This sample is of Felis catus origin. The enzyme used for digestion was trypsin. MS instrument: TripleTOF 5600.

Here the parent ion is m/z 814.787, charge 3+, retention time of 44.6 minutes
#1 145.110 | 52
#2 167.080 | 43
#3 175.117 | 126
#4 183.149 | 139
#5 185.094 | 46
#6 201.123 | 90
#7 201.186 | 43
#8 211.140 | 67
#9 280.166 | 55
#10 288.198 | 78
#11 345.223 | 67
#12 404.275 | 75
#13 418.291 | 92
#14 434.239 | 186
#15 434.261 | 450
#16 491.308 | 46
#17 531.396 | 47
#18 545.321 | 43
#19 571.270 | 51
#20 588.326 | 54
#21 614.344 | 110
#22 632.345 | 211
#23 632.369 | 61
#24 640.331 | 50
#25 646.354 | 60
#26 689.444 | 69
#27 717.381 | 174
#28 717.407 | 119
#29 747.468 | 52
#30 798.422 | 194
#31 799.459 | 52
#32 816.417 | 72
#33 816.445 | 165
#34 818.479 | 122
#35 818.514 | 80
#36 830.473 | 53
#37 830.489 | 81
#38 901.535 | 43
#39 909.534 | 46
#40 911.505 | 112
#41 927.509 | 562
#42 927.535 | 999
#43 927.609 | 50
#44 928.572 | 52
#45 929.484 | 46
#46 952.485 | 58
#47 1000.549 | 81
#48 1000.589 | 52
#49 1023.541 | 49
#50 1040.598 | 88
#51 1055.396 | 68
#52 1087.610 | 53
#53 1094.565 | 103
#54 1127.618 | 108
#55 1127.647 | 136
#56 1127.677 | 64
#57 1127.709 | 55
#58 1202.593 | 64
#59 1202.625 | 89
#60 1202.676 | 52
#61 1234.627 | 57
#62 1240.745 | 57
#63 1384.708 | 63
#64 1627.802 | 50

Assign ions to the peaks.
175.117 is y1+ +R | 288.198 is y2+ +L | 646.354 is y5+ +TQE | 717.381 is y6+ +A | 830.473 is y7+ +I | 927.535 is y8+ +P | 1040.598 is y9+ +L | 1127.647 is y10+ +S | 1240.745 is y11+ +I | 434.261 is b1+ +(+304.21)-E | 632.345 is b3+ +PT | 816.445 is b5+ +PS | 1000.549 is b7+ +IA | 1087.610 is b8+ +S | 1202.625 is b9+ +D | 614.344 is b3-H2O+ | 798.422 is b5-H2O+ | 911.505 is b6-H2O+ | 1384.708 is b11-H2O+ | 167.080 is int. PS-H2O | 185.094 is int. PS | 201.123 is int. SI | 571.270 is int. PSIASD | 640.331 is int. PIATQE

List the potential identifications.
(+304.21)-EPTPSIASDISLPIATQELR - confident, 99%

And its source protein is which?
Extended synaptotagmin 2 (ESYT2, A0ABI7VRF6), residues 728 to 747.